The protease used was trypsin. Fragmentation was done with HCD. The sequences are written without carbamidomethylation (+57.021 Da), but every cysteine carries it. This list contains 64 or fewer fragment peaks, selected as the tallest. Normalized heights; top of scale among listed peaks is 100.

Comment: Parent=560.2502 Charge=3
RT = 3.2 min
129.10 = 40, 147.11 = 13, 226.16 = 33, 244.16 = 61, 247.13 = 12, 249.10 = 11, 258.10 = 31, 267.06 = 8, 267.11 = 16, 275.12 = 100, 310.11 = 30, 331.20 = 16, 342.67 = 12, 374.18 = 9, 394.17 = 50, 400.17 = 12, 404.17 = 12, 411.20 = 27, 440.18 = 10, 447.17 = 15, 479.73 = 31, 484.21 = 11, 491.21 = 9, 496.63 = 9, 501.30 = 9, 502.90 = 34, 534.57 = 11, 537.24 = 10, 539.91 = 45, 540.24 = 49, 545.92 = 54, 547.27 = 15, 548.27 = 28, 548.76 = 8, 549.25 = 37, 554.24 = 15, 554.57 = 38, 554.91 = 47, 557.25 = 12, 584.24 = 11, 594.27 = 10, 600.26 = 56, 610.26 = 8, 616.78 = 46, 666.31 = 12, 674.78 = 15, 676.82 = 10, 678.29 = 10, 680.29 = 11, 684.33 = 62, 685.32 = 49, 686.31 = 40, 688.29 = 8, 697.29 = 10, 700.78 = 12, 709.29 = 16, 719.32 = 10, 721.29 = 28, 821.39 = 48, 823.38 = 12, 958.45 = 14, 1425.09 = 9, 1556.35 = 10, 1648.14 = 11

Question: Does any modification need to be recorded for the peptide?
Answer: Yes, as follows: carbamylation on the N-terminus.

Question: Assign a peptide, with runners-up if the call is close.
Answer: [Carbamyl]-EHHHHHHHSESPK - secure, 99%

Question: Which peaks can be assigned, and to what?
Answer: y1-H2O at 129.10; y1 at 147.11; y2-H2O at 226.16; y2 at 244.16; int HH-CO at 247.13; int HH at 275.12; b2 at 310.11; y3 at 331.20; y6(2+) at 342.67; y7(2+) at 411.20; b3 at 447.17; y8(2+) at 479.73; y12(3+) at 502.90; y5 at 547.27; y9(2+) at 548.27; int HHHH at 549.25; parent-H2O(3+) at 554.24; parent-NH3(3+) at 554.57; parent-NH3(3+) iso1 at 554.91; b4 at 584.24; b9(2+) at 610.26; y10(2+) at 616.78; y6-H2O at 666.31; b10(2+) at 674.78; y6 at 684.33; y11(2+) at 685.32; b11-H2O(2+) at 709.29; b5 at 721.29; y7 at 821.39; y8 at 958.45